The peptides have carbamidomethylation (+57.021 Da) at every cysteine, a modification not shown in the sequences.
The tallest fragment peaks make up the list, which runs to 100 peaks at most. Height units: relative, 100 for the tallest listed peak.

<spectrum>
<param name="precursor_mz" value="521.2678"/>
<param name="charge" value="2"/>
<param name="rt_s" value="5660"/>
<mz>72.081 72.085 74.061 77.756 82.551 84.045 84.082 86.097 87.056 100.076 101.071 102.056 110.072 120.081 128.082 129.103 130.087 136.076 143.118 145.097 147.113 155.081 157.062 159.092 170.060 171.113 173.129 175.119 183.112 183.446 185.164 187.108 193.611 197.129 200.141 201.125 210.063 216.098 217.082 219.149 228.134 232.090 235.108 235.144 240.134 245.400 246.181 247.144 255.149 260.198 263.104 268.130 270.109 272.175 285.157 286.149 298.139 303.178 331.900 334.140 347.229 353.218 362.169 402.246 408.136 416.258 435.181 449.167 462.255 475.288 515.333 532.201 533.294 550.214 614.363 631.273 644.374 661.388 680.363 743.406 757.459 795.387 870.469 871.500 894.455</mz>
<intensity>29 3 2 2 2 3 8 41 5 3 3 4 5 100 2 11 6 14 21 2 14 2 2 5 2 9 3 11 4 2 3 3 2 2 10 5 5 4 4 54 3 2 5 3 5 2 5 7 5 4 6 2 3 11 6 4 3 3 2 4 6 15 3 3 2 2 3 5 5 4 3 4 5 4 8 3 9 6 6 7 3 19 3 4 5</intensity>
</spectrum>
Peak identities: Imm-V 72.081, Imm-T 74.061, Imm-K-NH3 84.082, Imm-F 120.081, y1-H2O 129.103, y1-NH3 130.087, y1 147.113, int(TV-CO) 173.129, int(TV-H2O) 183.112, int(TV) 201.125, int(DT) 217.082, a2 219.149, int(DF-CO) 235.108, y2 246.181, b2 247.144, int(DF) 263.104, int(DFA) 334.140, y3 347.229, b3 362.169, int(DFAD) 449.167, y4 462.255, y5 533.294, y6 680.363, y7 795.387, y8 894.455
Peptide candidates:
#1 FVDFADTVK (99%)
Modifications: none | Chemical formula: C49H72N10O15 | Calculated mass: 1040.5179 Da | Explained intensity: 51% | Bond coverage: 8 of 8 | Protein's organism: Caenorhabditis elegans

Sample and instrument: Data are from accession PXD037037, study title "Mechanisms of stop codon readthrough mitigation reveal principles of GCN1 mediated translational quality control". Organisms in this study: Caenorhabditis elegans and Homo sapiens. Protein digestion was performed with trypsin. Peptides were fragmented with HCD and the spectra were recorded on Q Exactive HF.